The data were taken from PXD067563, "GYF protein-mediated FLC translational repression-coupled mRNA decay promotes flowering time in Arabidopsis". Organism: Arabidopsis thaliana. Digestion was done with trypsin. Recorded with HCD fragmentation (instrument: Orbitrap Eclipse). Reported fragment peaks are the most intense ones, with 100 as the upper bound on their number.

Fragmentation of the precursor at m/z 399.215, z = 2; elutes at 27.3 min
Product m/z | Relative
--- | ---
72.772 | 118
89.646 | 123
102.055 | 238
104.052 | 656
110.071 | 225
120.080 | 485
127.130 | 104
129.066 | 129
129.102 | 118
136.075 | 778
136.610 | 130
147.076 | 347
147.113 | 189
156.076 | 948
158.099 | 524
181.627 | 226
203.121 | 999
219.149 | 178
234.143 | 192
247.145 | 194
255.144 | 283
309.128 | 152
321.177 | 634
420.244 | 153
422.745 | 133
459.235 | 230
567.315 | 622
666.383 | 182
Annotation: y1 (147.11), y2 (234.14), y3 (321.18), y4 (420.24), y5 (567.32), y6 (666.38), y1-H2O (129.10), b4-H2O (459.24), a2 (203.12), int(VF-CO) (219.15), int(VF) (247.15), immonium M (104.05), immonium F (120.08)
Leading candidate: MVFVSSK
How sure: 0.99
Mods: none | Theoretical neutral mass: 796.4153 Da | Backbone bonds with an ion: 6 of 6 | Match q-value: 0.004 | Order taken from the database: none